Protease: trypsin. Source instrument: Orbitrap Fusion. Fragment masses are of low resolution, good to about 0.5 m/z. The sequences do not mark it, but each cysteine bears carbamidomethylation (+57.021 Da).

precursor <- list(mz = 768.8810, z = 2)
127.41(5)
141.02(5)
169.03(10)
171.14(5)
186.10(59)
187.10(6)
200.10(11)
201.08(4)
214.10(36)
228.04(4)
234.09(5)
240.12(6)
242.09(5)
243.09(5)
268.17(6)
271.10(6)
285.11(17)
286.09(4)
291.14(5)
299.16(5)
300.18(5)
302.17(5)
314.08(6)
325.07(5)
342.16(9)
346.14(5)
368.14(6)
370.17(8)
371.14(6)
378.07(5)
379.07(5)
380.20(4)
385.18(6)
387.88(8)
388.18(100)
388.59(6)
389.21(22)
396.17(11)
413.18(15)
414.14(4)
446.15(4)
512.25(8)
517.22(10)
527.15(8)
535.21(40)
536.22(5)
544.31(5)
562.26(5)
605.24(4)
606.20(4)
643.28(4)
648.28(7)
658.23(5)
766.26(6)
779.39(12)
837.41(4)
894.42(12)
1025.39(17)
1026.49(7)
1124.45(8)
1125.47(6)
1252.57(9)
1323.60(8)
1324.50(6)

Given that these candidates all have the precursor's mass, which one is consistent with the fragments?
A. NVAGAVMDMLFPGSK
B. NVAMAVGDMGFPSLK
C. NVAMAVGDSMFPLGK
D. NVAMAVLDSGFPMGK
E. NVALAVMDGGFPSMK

Candidate A. b and y ions matched to peaks: 17 for A, 8 for B, 8 for C, 4 for D and 5 for E.

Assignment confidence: 99%
Fragment matches: [(186.10, "a2"), (214.10, "b2"), (234.09, "y2"), (268.17, "b3-NH3"), (285.11, "b3"), (291.14, "y3"), (314.08, "a4"), (325.07, "b4-NH3"), (342.16, "b4"), (370.17, "y4-H2O"), (385.18, "a5"), (388.18, "y4"), (396.17, "b5-NH3"), (413.18, "b5"), (414.14, "b5 isotope"), (512.25, "b6"), (517.22, "y5-H2O"), (535.21, "y5"), (536.22, "y5 isotope"), (643.28, "b7"), (648.28, "y6"), (779.39, "y7"), (894.42, "y8"), (1025.39, "y9"), (1026.49, "y9 isotope"), (1124.45, "y10"), (1125.47, "y10 isotope"), (1252.57, "y12"), (1323.60, "y13"), (1324.50, "y13 isotope")]